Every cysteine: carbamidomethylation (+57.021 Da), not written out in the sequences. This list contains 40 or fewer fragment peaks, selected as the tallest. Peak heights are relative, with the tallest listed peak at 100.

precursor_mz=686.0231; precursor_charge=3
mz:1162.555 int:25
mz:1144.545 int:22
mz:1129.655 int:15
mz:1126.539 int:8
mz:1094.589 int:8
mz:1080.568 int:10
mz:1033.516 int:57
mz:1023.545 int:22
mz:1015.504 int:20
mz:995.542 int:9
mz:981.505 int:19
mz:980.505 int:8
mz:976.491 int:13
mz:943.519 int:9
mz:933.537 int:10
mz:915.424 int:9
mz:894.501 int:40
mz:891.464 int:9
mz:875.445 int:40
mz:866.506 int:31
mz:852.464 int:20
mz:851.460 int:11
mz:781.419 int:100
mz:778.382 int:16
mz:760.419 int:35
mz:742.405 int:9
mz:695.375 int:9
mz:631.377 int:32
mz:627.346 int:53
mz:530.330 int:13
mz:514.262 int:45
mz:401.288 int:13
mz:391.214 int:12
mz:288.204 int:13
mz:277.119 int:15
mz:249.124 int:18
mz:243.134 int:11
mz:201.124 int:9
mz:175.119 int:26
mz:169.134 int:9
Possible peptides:
1) IREDLPGLEGTDETELIR (almost certain)
PTMs: none
Calculated mass: 2055.0484 Da
Mass error: -0.5 ppm
Cleavages seen: 13 of 17
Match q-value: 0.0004
Precursor neutral mass: 2055.047 Da
Interpreted peaks: 781.419 -> b7; 1033.516 -> y9; 627.346 -> b5; 514.262 -> b4; 894.501 -> b8; 875.445 -> y7; 760.419 -> y6; 631.377 -> y5; 866.506 -> a8; 175.119 -> y1; 1162.555 -> y10; 1144.545 -> y10-H2O; 1023.545 -> b9; 1015.504 -> y9-H2O; 249.124 -> b4-NH3^2; 530.330 -> y4; 976.491 -> y8; 401.288 -> y3; 288.204 -> y2; 391.214 -> b7^2; 243.134 -> internal-LE; 1080.568 -> b10; 742.405 -> y6-H2O

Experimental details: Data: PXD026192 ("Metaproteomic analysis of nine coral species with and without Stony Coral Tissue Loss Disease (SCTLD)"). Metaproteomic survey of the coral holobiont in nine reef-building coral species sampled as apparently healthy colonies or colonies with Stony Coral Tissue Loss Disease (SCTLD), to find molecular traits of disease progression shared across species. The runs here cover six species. Recorded for this sample: organism: Meandrina meandrites; material: coral nubbin (tissue with skeleton). Enzyme used for proteolysis: trypsin. MS used: Orbitrap Fusion Lumos.